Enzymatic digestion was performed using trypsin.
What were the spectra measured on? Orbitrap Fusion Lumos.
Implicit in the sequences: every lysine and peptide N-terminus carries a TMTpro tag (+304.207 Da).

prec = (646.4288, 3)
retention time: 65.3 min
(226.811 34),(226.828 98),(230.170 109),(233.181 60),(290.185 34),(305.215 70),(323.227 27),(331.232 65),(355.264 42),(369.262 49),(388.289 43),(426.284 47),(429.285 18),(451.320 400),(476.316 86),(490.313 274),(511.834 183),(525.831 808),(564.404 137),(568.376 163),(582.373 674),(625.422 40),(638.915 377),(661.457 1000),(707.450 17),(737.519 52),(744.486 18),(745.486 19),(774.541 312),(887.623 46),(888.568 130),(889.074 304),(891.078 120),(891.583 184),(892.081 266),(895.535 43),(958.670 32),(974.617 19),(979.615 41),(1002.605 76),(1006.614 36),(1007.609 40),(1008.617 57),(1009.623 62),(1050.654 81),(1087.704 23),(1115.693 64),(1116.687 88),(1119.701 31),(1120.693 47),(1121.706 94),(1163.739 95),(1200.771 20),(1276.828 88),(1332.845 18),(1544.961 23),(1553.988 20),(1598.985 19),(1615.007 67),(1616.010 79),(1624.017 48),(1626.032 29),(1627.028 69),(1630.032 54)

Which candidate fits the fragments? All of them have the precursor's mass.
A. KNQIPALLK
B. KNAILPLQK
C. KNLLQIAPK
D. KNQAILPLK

D (KNQAILPLK).

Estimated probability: 99%
Labelled peaks: y1 at 451.320, y2 at 564.404, y3 at 661.457, y3(2+) at 331.232, y4 at 774.541, y5 at 887.623, y6 at 958.670, y8 at 1200.771, b1 at 737.519, b1(2+) at 369.262, b2(2+) at 426.284, b3 at 979.615, b3(2+) at 490.313, b4 at 1050.654, b4(2+) at 525.831, b5 at 1163.739, b5(2+) at 582.373, b6 at 1276.828, b6(2+) at 638.915, tag ion at 305.215